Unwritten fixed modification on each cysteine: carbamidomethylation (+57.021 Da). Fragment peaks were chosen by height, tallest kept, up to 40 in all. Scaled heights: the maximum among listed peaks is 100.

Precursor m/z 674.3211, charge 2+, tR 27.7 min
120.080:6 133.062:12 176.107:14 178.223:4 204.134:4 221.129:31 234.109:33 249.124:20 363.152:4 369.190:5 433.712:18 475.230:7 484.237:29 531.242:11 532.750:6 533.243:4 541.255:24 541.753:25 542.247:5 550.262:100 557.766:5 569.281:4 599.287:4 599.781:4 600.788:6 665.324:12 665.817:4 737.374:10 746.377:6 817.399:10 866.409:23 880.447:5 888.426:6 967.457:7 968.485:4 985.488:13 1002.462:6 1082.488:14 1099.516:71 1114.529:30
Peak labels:
mz,ion
133.062,y1 +N
234.109,y2 +T
363.152,y3 +E
531.242,y5 +PA
888.426,y8 +SRN
1002.462,y9 +N
1099.516,y10 +P
550.262,y10^2
600.788,y11^2 +T
249.124,b2 +FT
817.399,b7
985.488,b9 +PA
1114.529,b10 +E
557.766,b10^2
1082.488,y10-NH3
541.255,y10-H2O^2
541.753,y10-NH3^2
599.287,b11-H2O^2
599.781,b11-NH3^2
221.129,a2
569.281,int PNSRN
120.080,imm. F
Candidate peptides:
#1 FTPNSRNPAETN | secure, 99%
Mods: none
Molecular formula: C56H86N18O21
Monoisotopic mass: 1346.6215 Da
Bonds covered: 8 of 11
Neutral mass: 1346.628 Da
Order not shown by the fragments: S5-N7, P8-A9

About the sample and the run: The peptides result from digestion with trypsin. MS instrument: Orbitrap Fusion Lumos | fragmentation: HCD.